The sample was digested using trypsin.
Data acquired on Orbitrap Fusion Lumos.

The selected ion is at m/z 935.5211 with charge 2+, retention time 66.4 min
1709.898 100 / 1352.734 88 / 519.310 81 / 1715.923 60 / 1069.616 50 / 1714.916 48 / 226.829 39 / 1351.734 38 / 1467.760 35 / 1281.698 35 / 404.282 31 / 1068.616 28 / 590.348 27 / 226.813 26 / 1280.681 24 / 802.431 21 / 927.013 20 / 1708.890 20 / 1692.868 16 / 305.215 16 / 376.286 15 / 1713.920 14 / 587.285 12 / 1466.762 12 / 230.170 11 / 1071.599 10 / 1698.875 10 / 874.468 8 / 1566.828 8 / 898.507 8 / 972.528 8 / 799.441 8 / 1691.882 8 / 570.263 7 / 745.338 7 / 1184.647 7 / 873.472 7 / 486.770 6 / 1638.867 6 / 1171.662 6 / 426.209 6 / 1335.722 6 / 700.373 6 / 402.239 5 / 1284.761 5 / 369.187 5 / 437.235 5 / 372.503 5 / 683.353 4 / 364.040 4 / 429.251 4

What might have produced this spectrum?
[+304.2071]-VDAPDAVVVIGSGPNR
Confidence: very high

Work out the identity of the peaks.
305.215 is intact tag; 369.187 is y3-NH3; 376.286 is a1; 404.282 is b1; 426.209 is y4-NH3; 519.310 is b2; 570.263 is y6-NH3; 587.285 is y6; 590.348 is b3; 683.353 is y7-NH3; 700.373 is y7; 799.441 is y8; 802.431 is b5; 873.472 is b6; 898.507 is y9; 927.013 is precursor-NH3²⁺; 972.528 is b7; 1068.616 is y11; 1071.599 is b8; 1280.681 is y13; 1351.734 is y14; 1466.762 is y15

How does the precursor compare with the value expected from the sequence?
The calculated m/z comes out at 935.5213, for an error of -0.2 ppm.

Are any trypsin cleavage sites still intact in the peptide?
Missed sites: 0.

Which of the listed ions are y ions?
y6, y7, y8, y9, y11, y13, y14 and y15.